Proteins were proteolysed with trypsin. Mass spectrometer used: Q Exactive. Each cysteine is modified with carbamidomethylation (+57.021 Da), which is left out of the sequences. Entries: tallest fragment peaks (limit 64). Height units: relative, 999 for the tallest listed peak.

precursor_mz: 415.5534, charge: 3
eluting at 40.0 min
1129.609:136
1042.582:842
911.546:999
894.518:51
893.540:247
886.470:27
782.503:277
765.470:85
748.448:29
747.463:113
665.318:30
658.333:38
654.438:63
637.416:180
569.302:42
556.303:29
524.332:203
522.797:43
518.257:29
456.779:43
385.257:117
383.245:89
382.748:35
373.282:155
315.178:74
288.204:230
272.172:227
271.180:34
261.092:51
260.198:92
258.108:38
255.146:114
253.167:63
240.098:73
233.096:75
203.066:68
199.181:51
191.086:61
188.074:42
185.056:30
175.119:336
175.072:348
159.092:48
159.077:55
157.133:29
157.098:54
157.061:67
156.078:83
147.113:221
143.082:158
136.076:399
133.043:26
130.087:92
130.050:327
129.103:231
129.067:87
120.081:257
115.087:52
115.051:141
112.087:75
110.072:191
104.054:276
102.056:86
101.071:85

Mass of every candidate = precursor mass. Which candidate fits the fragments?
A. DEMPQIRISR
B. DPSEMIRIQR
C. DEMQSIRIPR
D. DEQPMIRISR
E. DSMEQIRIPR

Pick E, DSMEQIRIPR.

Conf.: very strong
Annotated peaks: 101.071 -> imm Q, 102.056 -> imm E, 104.054 -> imm M, 112.087 -> imm R-17, 175.072 -> a2, 175.119 -> y1, 185.056 -> b2-18, 203.066 -> b2, 233.096 -> internal ME-28, 240.098 -> internal EQ-18, 255.146 -> y2-17, 258.108 -> internal EQ, 261.092 -> internal ME, 271.180 -> y4^2+, 272.172 -> y2, 383.245 -> y6-17^2+, 385.257 -> y3, 524.332 -> y4-17, 556.303 -> y9-18^2+, 637.416 -> y5-17, 654.438 -> y5, 765.470 -> y6-17, 782.503 -> y6, 893.540 -> y7-18, 894.518 -> y7-17, 911.546 -> y7, 1042.582 -> y8, 1129.609 -> y9